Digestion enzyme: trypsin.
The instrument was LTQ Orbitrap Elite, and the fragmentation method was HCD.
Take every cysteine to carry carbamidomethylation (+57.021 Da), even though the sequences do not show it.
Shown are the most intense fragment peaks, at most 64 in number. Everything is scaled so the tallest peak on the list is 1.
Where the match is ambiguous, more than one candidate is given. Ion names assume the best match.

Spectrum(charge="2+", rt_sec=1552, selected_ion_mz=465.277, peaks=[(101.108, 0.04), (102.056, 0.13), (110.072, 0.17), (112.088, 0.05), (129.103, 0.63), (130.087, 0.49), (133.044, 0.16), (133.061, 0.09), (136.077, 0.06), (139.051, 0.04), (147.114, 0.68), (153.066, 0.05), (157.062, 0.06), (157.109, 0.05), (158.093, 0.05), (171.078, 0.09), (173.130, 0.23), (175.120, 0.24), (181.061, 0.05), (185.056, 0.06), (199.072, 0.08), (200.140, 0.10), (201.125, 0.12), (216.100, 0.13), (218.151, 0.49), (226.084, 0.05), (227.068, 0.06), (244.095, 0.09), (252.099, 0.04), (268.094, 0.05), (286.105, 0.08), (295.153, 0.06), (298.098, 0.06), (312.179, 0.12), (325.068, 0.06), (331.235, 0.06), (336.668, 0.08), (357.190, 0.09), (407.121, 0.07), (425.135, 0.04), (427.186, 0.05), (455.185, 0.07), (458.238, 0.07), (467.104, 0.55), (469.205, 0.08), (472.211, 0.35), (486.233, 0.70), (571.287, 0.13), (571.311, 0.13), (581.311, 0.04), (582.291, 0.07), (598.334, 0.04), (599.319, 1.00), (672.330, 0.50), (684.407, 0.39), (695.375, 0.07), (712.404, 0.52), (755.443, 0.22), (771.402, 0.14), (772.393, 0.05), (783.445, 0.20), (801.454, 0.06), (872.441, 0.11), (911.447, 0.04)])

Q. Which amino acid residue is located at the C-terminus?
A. It is lysine (K).

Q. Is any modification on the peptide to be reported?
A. Nope.

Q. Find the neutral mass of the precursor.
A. 928.539 Da = 2 × (m/z − 1.00728).

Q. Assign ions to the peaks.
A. 147.114 = y1 +K | 218.151 = y2 +A | 331.235 = y3 +I | 357.190 = b3 +RAE | 486.233 = b4 +E | 599.319 = b5 +I | 712.404 = b6 +I | 783.445 = b7 +A | 129.103 = y1-18 | 130.087 = y1-17 | 200.140 = y2-18 | 201.125 = y2-17 | 469.205 = b4-17 | 581.311 = b5-18 | 582.291 = b5-17 | 695.375 = b6-17 | 458.238 = a4 | 684.407 = a6 | 755.443 = a7 | 101.108 = immonium K | 102.056 = immonium E | 112.088 = immonium R-17

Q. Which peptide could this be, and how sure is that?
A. RAEEIIAK, 99%
Probable second peptide in the scan: NEDCTVTVCHR (3+, m/z 464.20): 175.120 = y1 | 244.095 = b2 | 312.179 = y2 | 472.211 = y3 | 672.330 = y5 | 771.402 = y6 | 872.441 = y7